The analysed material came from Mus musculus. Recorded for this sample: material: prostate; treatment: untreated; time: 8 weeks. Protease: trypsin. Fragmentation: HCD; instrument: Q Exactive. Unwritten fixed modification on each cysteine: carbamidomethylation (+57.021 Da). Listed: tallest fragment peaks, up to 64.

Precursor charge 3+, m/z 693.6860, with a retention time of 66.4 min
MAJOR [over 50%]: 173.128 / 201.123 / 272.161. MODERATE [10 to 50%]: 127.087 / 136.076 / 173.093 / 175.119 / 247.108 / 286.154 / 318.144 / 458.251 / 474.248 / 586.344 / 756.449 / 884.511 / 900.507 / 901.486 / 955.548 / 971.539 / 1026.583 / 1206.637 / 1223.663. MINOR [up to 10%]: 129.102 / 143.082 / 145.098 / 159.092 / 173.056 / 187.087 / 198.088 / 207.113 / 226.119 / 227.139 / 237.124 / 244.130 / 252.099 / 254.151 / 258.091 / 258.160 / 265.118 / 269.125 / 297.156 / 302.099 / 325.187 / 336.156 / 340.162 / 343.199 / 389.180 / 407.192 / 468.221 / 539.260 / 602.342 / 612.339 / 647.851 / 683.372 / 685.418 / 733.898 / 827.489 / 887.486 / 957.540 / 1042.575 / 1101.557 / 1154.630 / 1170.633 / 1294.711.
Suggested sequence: not identified
Observed mass: 2078.036 Da